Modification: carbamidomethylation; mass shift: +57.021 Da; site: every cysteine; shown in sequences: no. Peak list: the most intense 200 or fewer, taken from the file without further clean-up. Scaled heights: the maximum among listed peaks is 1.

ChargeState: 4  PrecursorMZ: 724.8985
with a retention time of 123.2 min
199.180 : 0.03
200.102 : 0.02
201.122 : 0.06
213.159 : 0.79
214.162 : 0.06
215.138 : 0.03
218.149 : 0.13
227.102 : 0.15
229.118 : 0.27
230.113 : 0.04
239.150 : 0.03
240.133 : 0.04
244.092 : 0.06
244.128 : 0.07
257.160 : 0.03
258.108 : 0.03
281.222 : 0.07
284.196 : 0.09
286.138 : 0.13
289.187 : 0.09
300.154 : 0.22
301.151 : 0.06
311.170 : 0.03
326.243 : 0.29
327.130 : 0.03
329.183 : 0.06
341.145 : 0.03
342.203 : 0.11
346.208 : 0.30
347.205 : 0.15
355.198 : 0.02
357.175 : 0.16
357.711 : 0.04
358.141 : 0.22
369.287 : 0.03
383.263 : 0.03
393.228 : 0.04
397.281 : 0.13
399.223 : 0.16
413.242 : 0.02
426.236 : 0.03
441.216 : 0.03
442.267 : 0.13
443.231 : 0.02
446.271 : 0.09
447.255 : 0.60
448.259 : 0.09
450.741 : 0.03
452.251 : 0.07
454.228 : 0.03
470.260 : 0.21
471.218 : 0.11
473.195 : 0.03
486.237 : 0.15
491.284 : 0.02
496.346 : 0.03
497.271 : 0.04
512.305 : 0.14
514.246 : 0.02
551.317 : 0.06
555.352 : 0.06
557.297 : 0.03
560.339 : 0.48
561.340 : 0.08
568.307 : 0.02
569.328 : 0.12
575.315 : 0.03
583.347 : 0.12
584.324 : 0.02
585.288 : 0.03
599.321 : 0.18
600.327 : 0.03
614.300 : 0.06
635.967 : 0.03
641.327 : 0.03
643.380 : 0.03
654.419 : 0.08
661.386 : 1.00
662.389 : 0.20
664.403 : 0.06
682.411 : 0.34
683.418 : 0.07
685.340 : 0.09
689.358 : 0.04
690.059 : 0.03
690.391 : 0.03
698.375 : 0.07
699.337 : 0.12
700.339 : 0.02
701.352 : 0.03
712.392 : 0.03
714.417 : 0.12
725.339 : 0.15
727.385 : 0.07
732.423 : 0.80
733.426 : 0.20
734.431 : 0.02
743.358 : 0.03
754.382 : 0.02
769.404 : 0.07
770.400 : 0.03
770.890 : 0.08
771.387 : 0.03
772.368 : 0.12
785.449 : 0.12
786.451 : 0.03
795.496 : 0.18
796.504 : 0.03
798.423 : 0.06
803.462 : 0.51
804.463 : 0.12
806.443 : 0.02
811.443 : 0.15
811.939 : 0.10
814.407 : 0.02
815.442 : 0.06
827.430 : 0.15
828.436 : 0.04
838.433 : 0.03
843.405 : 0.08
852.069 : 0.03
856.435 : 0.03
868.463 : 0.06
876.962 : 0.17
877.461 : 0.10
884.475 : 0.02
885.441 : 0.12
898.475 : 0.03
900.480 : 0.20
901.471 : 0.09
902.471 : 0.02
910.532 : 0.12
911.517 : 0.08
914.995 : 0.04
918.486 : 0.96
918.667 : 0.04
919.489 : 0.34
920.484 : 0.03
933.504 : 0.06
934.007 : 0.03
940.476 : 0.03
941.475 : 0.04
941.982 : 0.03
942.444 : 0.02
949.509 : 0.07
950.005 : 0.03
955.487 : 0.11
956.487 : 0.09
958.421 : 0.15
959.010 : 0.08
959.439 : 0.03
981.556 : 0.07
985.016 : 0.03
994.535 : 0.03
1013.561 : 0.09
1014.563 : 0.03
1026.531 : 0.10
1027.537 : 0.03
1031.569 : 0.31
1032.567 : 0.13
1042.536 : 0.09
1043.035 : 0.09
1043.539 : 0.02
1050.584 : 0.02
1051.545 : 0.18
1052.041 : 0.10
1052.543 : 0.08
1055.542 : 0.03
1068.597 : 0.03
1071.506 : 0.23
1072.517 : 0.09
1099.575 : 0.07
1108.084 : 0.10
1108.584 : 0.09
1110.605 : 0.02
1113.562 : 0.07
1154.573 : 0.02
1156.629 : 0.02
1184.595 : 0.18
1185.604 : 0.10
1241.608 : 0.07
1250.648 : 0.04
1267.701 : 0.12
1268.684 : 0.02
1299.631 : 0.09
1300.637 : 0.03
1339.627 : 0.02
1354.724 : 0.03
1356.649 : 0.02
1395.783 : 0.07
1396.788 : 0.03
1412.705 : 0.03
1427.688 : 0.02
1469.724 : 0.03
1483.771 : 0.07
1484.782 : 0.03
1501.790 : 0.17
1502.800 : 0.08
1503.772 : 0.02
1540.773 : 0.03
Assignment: LVLADGLIDASAQKPEMIIDAATLTGAAK [confident]
Mods: none; Elemental formula: C127H218N32O42S; Theoretical neutral mass: 2895.5627 Da; Intensity explained: 70%; From protein: Peptidase B (pepB, P58473); Organism: Escherichia coli; Neutral mass: 2895.565 Da
What each peak is:
218.149: y2
289.187: y3
346.208: y4
447.255: y5
560.339: y6
661.386: y7
732.423: y8
803.462: y9
918.486: y10
1031.569: y11
1501.790: y15
815.442: y16^2
914.995: y18^2
1051.545: y21^2
1108.084: y22^2
1250.648: y25^2
213.159: b2
326.243: b3
397.281: b4
512.305: b5
569.328: b6
682.411: b7
795.496: b8
981.556: b10
1068.597: b11
1395.783: b14
811.443: b16^2
876.962: b17^2
933.504: b18^2
201.122: y2-NH3
329.183: y4-NH3
643.380: y7-H2O
714.417: y8-H2O
357.711: y8-H2O^2
785.449: y9-H2O
393.228: y9-H2O^2
900.480: y10-H2O
450.741: y10-H2O^2
1013.561: y11-H2O
1483.771: y15-H2O
806.443: y16-H2O^2
949.509: y19-H2O^2
985.016: y20-H2O^2
1042.536: y21-H2O^2
1099.575: y22-NH3^2
551.317: b6-H2O
664.403: b7-H2O
1050.584: b11-H2O
369.287: a4
654.419: a7
200.102: int AQ
215.138: int TL
227.102: int PE
229.118: int ID
230.113: int ASA
244.092: int ADG
244.128: int AAT
257.160: int QK
258.108: int DAA
284.196: int VLA
286.138: int DGL
300.154: int LAD
301.151: int TGAA
342.203: int LID
355.198: int KPE
357.175: int LADG
358.141: int PEM
399.223: int VLAD
413.242: int LIDA
486.237: int KPEM
699.337: int PEMIID
214.162: b2 M+1
448.259: y5 M+1
561.340: y6 M+1
662.389: y7 M+1
683.418: b7 M+1
700.339: int PEMIID M+1
733.426: y8 M+1
734.431: y8 M+2
786.451: y9-H2O M+1
796.504: b8 M+1
804.463: y9 M+1
811.939: b16^2 M+1
877.461: b17^2 M+1
919.489: y10 M+1
934.007: b18^2 M+1
950.005: y19-H2O^2 M+1
1014.563: y11-H2O M+1
1032.567: y11 M+1
1043.035: y21-H2O^2 M+1
1043.539: y21-H2O^2 M+2
1052.041: y21^2 M+1
1052.543: y21^2 M+2
1108.584: y22^2 M+1
1396.788: b14 M+1
1484.782: y15-H2O M+1
1502.800: y15 M+1

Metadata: Species in the dataset: Escherichia coli and Bacillus subtilis subsp. subtilis 6051-HGW. Sample conditions: strain: K12; material: cells; medium: M9 minimal medium with glucose; treatment: glucose-2-13C labeling; dose: 0% 13C2 glucose (natural abundance). Protease used: trypsin. MS/MS on Q Exactive Plus, fragmentation by HCD.